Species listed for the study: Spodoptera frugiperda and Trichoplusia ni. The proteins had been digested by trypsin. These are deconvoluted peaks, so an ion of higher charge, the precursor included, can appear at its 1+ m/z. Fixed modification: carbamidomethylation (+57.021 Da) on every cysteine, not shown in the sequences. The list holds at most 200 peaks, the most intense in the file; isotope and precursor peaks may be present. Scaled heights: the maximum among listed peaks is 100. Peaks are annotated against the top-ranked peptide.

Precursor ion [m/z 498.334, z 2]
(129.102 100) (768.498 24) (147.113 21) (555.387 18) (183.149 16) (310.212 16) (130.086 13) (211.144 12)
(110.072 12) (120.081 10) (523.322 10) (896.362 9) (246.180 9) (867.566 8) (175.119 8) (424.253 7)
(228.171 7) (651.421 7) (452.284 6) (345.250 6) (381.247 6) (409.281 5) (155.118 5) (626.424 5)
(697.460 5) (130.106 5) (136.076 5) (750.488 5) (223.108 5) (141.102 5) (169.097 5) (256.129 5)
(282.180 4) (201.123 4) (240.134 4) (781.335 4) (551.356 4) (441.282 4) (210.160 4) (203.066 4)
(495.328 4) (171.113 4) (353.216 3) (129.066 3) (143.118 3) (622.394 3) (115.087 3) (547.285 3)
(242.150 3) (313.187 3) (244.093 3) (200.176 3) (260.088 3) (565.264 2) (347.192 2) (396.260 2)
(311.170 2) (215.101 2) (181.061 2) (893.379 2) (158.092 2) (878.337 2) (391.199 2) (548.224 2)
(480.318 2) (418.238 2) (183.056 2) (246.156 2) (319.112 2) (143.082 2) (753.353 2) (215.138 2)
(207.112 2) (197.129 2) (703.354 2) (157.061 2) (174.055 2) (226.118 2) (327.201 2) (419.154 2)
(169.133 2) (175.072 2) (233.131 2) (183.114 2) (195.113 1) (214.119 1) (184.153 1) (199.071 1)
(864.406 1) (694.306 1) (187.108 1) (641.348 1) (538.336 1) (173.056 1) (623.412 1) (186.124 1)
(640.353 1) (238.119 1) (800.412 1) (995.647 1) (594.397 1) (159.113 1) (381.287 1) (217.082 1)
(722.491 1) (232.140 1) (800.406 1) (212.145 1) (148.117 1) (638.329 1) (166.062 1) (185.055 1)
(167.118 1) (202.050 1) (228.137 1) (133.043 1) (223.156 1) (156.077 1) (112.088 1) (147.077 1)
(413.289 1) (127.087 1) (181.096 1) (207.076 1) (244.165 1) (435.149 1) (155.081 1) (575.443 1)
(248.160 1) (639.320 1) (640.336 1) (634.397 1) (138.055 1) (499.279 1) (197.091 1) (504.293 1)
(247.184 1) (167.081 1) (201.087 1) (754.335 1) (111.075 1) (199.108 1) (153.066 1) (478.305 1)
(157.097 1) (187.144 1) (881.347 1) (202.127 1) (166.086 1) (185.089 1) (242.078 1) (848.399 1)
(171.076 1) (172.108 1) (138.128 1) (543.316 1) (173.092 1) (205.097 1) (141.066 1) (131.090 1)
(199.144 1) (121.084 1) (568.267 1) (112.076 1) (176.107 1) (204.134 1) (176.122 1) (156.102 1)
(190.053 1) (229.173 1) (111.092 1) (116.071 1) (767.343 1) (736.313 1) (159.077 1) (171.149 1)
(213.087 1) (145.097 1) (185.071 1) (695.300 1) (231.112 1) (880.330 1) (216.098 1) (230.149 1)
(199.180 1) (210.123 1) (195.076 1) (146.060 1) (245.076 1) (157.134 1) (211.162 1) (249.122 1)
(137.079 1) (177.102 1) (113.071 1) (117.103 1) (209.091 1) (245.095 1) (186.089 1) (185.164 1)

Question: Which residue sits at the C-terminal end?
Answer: K, that is, lysine.

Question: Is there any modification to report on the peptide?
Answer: Negative.

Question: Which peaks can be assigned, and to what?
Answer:
147.113: y_1
246.180: y_2
345.250: y_3
555.387: y_5
626.424: y_6
697.460: y_7
768.498: y_8
867.566: y_9
228.171: b_2
441.282: b_5
538.336: b_6
651.421: b_7
750.488: b_8
129.102: y_1-H2O
130.086: y_1-NH3
210.160: b_2-H2O
211.144: b_2-NH3
282.180: b_3-NH3
353.216: b_4-NH3
424.253: b_5-NH3
634.397: b_7-NH3
200.176: a_2
413.289: a_5
722.491: a_8
214.119: internal-AAA
240.134: internal-AAP
242.150: internal-VAA
310.212: internal-PLV
311.170: internal-AAAP
313.187: internal-VAAA
381.247: internal-APLV
409.281: internal-PLVV
130.106: y_1-H2O 13C
131.090: y_1-NH3 13C
148.117: y_1 13C
211.162: b_2-H2O 13C
212.145: b_2-NH3 13C
229.173: b_2 13C
247.184: y_2 13C

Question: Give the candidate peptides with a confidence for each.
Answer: KVAAAPLVVK
Probability correct: 99%